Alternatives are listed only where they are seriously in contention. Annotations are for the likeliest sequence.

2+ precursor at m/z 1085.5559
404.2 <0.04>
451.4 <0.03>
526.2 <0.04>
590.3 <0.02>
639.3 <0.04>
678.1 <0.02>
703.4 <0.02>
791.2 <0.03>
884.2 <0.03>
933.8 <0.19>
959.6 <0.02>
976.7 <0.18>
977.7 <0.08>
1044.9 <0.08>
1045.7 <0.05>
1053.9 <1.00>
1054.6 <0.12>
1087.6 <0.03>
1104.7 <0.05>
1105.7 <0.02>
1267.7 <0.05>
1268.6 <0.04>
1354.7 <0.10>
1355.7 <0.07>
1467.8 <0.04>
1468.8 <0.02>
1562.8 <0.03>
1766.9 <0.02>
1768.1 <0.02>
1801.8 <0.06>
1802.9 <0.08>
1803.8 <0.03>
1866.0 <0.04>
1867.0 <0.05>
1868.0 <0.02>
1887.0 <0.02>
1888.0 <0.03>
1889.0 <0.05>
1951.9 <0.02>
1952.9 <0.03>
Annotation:
- 451.4: y(1) +K[iTRAQ8plex]
- 976.7: y(6)
- 1104.7: y(7) +Q
- 1267.7: y(8) +Y
- 1354.7: y(9) +S
- 678.1: y(9)(2+)
- 1467.8: y(10) +L
- 791.2: y(11)(2+) +L
- 1766.9: y(13) +GE
- 884.2: y(13)(2+)
- 1866.0: y(14) +V
- 933.8: y(14)(2+)
- 404.2: b(3) +[Acetyl]-M[Oxidation]DV
- 590.3: b(5) +GE
- 703.4: b(6) +L
- 959.6: y(6)-NH3
- 1087.6: y(7)-NH3
- 1562.8: y(11)-H2O
- 977.7: y(6) 13C
- 1105.7: y(7) 13C
- 1268.6: y(8) 13C
- 1355.7: y(9) 13C
- 1468.8: y(10) 13C
- 1768.1: y(13) 13C
- 1867.0: y(14) 13C
Peptide call: [Acetyl]-M[Oxidation]DVGELLSYQPNRGTK[iTRAQ8plex] (prob. 99%)
Calculated monoisotopic mass: 2169.1043 Da
Bonds covered: 9 of 15
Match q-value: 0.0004
Precursor neutral mass: 2169.097 Da
Order taken from the database: M1-D2, G4-E5, P11-T15

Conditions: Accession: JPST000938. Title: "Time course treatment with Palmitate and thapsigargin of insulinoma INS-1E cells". Taxon: Rattus rattus. Recorded for this sample: material: INS-1E insulinoma cells; strain: INS-1E. Proteolysis: trypsin. Spectra from LTQ Orbitrap Velos, fragmentation method CID. Expect fragment mass errors of up to 0.5 m/z.